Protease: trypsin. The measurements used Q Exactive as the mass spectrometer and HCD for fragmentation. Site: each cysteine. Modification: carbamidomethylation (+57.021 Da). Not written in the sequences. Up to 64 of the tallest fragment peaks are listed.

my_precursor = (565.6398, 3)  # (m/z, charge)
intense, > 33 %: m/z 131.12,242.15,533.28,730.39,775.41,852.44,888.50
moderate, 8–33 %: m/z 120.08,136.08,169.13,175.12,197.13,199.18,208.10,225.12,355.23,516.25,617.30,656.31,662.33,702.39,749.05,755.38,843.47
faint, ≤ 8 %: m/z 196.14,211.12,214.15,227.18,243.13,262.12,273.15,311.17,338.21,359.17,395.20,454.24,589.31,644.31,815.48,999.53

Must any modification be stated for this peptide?
No reportable modification.

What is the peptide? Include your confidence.
ARPEYLLPVNFYGR
Probability: 99%

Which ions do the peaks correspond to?
  175.12 y1
  395.20 y3
  656.31 y5
  755.38 y6
  852.44 y7
  454.24 b4
  617.30 b5
  730.39 b6
  843.47 b7
  211.12 b2-NH3
  589.31 a5
  702.39 a6
  815.48 a7
  311.17 internal PVN
  120.08 imm. F
  136.08 imm. Y

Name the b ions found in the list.
b4, b5, b6 and b7.

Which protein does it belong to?
Uncharacterized protein (BOX15_Mlig007013g1, A0A267GFN8), residues 193 to 206 (not unique: other genes encoding it, 1).